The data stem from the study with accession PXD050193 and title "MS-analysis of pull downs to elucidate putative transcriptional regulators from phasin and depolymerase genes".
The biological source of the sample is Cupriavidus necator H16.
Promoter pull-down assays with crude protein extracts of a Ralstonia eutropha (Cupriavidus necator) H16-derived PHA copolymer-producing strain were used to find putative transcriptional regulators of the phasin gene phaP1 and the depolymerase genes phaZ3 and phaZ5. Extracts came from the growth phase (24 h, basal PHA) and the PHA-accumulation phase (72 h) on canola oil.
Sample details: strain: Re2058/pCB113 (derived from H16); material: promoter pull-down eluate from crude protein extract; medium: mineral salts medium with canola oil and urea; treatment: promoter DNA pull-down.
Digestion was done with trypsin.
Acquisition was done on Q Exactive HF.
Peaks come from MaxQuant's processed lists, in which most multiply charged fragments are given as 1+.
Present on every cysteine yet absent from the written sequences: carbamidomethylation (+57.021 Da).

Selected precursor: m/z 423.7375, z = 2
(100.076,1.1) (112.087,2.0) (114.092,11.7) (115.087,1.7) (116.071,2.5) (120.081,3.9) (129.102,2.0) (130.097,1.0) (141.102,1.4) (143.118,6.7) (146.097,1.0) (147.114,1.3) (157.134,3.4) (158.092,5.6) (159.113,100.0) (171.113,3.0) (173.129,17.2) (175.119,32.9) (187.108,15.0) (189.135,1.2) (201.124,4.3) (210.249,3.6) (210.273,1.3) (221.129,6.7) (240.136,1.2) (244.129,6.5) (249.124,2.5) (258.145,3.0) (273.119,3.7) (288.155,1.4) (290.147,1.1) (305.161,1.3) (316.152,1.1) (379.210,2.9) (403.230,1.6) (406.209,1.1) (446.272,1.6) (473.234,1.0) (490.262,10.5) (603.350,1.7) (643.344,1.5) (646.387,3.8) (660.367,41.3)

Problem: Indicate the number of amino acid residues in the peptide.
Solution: A total of 8 residues.

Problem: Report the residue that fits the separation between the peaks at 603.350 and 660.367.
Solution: Gap 57.017: glycine (G), residue mass 57.021.

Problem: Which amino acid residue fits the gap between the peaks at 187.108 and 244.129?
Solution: Gap of 57.021 observed, consistent with residue mass 57.021 for glycine (G).

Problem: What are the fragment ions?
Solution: 175.119: y(1) +R, 290.147: y(2) +D, 403.230: y(3) +L, 490.262: y(4) +S, 603.350: y(5) +L, 660.367: y(6) +G, 187.108: b(2) +SV, 244.129: b(3) +G, 158.092: y(1)-17, 273.119: y(2)-17, 473.234: y(4)-17, 643.344: y(6)-17, 159.113: a(2), 143.118: internal GL-28, 171.113: internal GL, 173.129: internal LS-28, 201.124: internal LS, 240.136: internal GLS-18, 258.145: internal GLS, 316.152: internal SLD, 112.087: imm. R-17

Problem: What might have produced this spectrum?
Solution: SVGLSLDR - confident, 99%

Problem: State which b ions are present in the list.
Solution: b2 and b3.

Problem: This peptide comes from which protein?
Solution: Outer membrane protein assembly factor BamC (bamC, Q0KCC5), residues 313 to 320.

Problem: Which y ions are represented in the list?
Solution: y1, y2, y3, y4, y5 and y6.